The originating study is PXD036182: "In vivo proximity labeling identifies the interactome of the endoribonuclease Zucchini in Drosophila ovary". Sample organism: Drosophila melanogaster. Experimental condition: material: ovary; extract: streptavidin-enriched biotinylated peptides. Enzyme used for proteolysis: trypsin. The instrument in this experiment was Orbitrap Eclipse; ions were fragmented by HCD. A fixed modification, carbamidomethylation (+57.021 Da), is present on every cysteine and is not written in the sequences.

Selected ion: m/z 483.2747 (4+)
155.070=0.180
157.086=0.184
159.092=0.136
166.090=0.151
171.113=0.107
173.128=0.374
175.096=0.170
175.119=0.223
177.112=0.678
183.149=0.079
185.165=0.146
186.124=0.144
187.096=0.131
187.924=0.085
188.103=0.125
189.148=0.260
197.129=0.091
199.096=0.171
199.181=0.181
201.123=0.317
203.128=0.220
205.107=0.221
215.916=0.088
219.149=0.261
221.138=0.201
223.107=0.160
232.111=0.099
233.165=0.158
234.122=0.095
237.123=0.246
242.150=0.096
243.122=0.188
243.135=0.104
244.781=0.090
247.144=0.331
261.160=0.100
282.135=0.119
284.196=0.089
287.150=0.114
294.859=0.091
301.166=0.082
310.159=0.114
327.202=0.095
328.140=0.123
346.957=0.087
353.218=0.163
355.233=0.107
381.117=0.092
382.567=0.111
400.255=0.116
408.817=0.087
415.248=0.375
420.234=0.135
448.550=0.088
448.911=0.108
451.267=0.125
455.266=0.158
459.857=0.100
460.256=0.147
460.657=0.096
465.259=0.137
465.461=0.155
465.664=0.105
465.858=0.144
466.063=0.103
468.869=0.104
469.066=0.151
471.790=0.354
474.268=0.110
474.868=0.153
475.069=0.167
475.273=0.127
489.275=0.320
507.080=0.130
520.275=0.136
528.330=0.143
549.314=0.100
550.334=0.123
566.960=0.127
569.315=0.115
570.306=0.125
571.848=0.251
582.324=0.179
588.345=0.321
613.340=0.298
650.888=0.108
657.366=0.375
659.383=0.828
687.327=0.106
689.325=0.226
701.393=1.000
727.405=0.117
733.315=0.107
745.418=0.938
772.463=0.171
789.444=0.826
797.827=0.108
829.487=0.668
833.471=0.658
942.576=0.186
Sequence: GKTIECVSLIGLAVGREK - secure, 99%
PTMs: only the fixed ones; Formula: C83H148N24O26S; Bonds covered: 12 of 17; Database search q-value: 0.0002; Source protein: FI07923p (Karybeta3, Q9VN44); Residues: 556-573; Species: Drosophila melanogaster; Neutral mass: 1929.070 Da; Order not fixed by the main ion series: G1-K2, T3-I4, G15-K18
Identified fragments: 489.28 (y4), 588.35 (y5), 659.38 (y6), 772.46 (y7), 829.49 (y8), 415.25 (y8^2), 942.58 (y9), 471.79 (y9^2), 528.33 (y10^2), 571.85 (y11^2), 701.39 (y13^2), 582.32 (y16^3), 186.12 (b2), 400.26 (b4), 689.33 (b6), 242.15 (internal GLA), 284.20 (internal LIG), 355.23 (internal IGLA)